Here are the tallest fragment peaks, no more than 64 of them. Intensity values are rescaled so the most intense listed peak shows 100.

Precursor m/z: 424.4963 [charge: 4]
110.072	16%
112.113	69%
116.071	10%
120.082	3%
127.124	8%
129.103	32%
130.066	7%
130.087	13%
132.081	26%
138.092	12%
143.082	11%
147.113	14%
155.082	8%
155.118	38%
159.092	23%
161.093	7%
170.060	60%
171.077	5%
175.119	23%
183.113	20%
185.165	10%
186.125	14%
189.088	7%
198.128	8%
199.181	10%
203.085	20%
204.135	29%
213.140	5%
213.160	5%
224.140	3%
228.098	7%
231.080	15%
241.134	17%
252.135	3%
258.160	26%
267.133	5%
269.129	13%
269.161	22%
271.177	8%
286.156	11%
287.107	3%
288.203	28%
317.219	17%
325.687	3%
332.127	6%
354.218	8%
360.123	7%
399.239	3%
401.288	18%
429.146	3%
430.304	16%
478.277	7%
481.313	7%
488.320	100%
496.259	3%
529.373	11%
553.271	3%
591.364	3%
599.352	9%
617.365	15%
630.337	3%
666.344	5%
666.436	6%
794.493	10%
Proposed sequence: WVLNTVSTGAHVLLGK
Confidence in the match: very high
PTMs: none
Elemental formula: C78H127N21O21
Calculated monoisotopic mass: 1693.9515 Da
Share of listed intensity explained: 26%
Bond coverage: 9 of 15
Protein match: Glucokinase regulatory protein (GCKR, Q14397)
Residues: 484-499
Species: Homo sapiens
Order not fixed by the main ion series: W1-V2, N4-T8, G9-A10
Assigned peaks: immonium H 110.072, y1-H2O 129.103, y1-NH3 130.087, y1 147.113, immonium W 159.092, y2-H2O 186.125, y2 204.135, a2 258.160, b2 286.156, y3 317.219, b3 399.239, y4 430.304, b4-NH3 496.259, y5 529.373, y6 666.436, y8 794.493

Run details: Organism(s): Homo sapiens. Cleaved with trypsin. Fragmentation type: HCD.